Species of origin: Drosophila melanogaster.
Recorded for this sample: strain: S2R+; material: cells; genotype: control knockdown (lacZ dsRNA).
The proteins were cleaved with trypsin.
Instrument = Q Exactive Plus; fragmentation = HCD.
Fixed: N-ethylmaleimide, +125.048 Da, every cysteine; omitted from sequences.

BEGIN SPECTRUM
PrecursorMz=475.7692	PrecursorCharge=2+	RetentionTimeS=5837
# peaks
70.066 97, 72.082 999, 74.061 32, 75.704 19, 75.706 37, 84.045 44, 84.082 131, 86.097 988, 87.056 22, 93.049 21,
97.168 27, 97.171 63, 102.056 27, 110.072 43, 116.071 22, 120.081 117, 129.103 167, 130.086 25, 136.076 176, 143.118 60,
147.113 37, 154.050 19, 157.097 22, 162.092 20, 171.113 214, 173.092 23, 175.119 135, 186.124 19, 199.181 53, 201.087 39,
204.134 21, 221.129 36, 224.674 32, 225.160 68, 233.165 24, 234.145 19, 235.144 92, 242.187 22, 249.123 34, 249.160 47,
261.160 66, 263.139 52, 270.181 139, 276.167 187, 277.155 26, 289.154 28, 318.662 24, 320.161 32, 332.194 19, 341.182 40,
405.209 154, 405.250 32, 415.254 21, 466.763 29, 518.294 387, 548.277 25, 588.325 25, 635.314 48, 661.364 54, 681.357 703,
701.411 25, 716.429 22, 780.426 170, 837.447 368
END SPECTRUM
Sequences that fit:
#1 LGVYIETR (firm)
PTMs: none | Matched intensity: 78% | Species: Drosophila melanogaster | Precursor neutral mass: 949.524 Da | Residues whose order the peaks leave open: none
Peak annotations:
72.082 Imm-V
86.097 Imm-L/I
681.357 y5
518.294 y4
837.447 y7
171.113 b2
276.167 y2
136.076 Imm-Y
780.426 y6
129.103 int GV-CO
405.209 y3
270.181 b3
175.119 y1
235.144 int VY-CO
143.118 a2
263.139 int VY
249.160 int YI-CO
84.045 Imm-E-H2O
341.182 y5 2+
320.161 int GVY
74.061 Imm-T
466.763 parent-H2O 2+
102.056 Imm-E
277.155 int YI
157.097 int GV
242.187 a3